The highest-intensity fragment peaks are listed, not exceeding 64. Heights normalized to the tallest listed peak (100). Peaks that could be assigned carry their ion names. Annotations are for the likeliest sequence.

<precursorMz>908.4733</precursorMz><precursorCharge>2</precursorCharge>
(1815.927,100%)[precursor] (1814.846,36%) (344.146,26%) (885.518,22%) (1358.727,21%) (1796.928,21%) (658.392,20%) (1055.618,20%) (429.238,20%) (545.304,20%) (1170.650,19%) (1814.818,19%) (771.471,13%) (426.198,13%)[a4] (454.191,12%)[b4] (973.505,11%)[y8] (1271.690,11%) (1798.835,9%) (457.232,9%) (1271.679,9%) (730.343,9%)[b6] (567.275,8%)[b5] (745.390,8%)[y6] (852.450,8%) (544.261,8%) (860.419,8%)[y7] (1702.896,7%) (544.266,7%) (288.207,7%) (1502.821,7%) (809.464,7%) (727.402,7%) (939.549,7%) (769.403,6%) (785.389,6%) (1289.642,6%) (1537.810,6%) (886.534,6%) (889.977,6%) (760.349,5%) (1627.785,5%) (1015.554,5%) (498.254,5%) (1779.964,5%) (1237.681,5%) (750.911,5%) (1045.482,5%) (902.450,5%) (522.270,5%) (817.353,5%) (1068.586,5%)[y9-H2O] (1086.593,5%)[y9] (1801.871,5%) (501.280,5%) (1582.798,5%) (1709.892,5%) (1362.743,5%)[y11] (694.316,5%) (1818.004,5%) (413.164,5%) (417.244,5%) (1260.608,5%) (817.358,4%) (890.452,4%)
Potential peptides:
1. (pyro)-QDNILYLIDVNNKDR | 0.90
Molecular formula: C79H126N22O27
Theoretical neutral mass: 1814.9163 Da
Explained intensity: 27%
Bond coverage: 6 of 14
Protein: Uncharacterized protein (D1632_15090, A0A3M7L818)
Organism: Chryseobacterium nematophagum
Neutral mass: 1814.932 Da
Apparently also in the isolation window: LDDISTDGLNLIQEIR, charge 2, m/z 907.98; its peaks: b3 = 344.15; y3 = 417.24; b5 = 544.26; y4 = 545.30; y6 = 771.47; b8 = 817.36; y7 = 885.52; y9 = 1055.62; y10 = 1170.65; y11 = 1271.69; y12 = 1358.73

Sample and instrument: Material from Chryseobacterium nematophagum was analysed. Sample conditions: material: culture supernatant (secreted proteins); time: overnight culture; extract: TCA precipitation. Digestion enzyme: trypsin. Mass spectrometer: timsTOF HT.